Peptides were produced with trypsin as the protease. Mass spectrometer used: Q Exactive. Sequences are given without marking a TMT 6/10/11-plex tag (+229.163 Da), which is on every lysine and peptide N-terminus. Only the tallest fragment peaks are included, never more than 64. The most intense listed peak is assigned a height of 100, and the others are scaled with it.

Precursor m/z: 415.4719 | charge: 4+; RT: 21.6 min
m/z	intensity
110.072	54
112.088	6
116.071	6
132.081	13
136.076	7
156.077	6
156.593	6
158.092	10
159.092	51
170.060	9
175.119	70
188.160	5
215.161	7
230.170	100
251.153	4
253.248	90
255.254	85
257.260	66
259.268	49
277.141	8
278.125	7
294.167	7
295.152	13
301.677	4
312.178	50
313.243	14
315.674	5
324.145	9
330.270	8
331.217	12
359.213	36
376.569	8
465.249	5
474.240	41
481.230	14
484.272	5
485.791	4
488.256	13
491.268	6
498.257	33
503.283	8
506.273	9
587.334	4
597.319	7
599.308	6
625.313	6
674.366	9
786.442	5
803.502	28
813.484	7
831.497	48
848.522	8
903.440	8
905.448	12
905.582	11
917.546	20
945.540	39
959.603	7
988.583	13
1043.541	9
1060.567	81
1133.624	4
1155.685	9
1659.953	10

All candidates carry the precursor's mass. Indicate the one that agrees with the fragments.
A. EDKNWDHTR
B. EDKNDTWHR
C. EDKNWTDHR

B.

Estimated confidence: almost certain, 99%
Matched peaks:
175.12,y1
312.18,y2
156.59,y2++
498.26,y3
599.31,y4
359.21,b1
474.24,b2
831.50,b3
945.54,b4
1060.57,b5
158.09,y1-NH3
294.17,y2-H2O
295.15,y2-NH3
481.23,y3-NH3
813.48,b3-H2O
1043.54,b5-NH3
331.22,a1
803.50,a3
917.55,a4
324.15,int(WH)
587.33,int(DKN)
110.07,immonium H
112.09,immonium R-NH3
159.09,immonium W
230.17,intact tag